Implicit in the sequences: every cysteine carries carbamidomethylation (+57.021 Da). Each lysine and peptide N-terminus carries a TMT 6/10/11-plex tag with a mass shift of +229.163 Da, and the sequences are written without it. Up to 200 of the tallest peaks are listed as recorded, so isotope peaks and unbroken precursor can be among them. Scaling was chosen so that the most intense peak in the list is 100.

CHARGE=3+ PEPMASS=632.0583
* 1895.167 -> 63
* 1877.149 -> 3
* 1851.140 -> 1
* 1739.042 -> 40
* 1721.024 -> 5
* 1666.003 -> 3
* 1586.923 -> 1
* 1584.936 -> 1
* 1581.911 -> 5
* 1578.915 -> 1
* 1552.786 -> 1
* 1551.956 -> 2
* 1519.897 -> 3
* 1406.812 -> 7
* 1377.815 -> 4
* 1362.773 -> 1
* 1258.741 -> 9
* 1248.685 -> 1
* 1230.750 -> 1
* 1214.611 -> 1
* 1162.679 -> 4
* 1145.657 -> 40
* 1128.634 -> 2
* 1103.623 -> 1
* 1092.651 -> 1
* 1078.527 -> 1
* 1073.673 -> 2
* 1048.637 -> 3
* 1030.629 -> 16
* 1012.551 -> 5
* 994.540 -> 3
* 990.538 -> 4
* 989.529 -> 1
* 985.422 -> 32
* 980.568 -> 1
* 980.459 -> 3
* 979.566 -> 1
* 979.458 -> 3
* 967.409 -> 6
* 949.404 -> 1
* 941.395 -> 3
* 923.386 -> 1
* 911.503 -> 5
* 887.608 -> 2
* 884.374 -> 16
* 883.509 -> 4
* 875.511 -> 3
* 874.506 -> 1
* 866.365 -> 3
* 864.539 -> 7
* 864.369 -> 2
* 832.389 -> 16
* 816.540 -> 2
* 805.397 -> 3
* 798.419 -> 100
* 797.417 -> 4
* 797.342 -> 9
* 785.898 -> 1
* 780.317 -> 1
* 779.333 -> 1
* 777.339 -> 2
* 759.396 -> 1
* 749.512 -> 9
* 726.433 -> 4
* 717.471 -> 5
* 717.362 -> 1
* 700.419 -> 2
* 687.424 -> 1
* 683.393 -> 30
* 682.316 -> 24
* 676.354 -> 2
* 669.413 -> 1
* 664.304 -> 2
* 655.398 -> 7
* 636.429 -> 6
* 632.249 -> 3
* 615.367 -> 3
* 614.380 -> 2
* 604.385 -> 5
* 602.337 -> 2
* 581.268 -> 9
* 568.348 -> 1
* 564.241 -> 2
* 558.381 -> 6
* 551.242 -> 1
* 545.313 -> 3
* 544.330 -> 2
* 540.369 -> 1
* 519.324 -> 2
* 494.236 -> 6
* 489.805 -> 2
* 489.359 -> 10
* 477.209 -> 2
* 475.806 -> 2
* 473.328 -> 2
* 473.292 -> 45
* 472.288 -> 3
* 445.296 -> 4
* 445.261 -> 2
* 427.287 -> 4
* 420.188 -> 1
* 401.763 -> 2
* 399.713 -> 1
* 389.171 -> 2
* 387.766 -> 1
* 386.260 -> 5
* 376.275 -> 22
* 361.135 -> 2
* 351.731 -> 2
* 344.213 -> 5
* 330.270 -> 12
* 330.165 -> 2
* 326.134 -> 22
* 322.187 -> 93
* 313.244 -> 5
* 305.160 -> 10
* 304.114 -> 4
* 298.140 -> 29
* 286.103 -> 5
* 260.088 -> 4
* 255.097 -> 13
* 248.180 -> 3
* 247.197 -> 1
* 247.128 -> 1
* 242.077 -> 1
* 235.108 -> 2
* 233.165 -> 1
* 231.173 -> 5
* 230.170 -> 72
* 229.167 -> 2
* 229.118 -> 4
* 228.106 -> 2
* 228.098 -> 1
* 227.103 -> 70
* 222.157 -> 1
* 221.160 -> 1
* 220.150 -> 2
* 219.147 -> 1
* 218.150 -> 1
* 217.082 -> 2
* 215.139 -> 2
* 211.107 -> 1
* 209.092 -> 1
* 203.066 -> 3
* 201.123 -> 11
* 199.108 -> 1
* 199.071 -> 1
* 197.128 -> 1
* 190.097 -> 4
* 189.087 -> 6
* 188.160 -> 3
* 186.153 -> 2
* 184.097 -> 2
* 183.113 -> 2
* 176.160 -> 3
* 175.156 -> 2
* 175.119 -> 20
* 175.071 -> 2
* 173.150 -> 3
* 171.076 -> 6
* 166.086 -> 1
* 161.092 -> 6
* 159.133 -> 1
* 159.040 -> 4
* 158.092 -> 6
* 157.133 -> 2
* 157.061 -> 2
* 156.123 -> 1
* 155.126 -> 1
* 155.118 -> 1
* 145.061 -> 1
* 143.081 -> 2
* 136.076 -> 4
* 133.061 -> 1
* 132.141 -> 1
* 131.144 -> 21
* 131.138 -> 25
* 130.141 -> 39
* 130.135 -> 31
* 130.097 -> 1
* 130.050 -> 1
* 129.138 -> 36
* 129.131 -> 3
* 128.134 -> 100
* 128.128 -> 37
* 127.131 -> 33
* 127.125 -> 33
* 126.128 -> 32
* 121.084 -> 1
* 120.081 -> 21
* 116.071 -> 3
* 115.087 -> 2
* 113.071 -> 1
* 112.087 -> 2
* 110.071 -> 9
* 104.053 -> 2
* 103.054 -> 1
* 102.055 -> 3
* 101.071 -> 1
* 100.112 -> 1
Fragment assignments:
y1	376.275
y2	489.359
y3	636.429
y4	749.512
y5	864.539
y6	979.566
y7	1092.651
b1	344.213
b2	445.261
b3++	401.763
b5	1030.629
b6	1145.657
b7	1258.741
b6-NH3	1128.634
a7	1230.750
imm. F	120.081
tag ion	230.170
reporter	126.128
reporter	127.125
reporter	127.131
reporter	128.128
reporter	128.134
reporter	129.131
reporter	129.138
reporter	130.135
reporter	130.141
reporter	131.138
reporter	131.144
imm. F isotope	121.084
reporter isotope	132.141
tag ion isotope	231.173
y6 isotope	980.568
Proposed peptide: NTKLDDLFLK 90%
PTMs: only the fixed ones; Molecular formula: C79[13C]12H151N16[15N]3O23; Monoisotopic mass: 1893.1544 Da; Error: -0.7 ppm; Share of listed intensity explained: 38%; Backbone bonds with an ion: 9 of 9; From protein: Leucine-rich PPR motif-containing protein, mitochondrial (LRPPRC, P42704); Organism: Homo sapiens; Observed mass: 1893.153 Da; Residues whose order the peaks leave open: none

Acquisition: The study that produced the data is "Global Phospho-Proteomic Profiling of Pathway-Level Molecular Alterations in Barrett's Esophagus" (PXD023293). Species sampled: Homo sapiens. The sample: material: esophageal biopsy; multiplexed: Barrett's esophagus, paired adjacent normal and non-Barrett's control biopsies. Digestion was done with trypsin. The mass spectrometer used for acquisition was Q Exactive HF-X. The software merged each recognised isotope cluster into one peak at charge 1.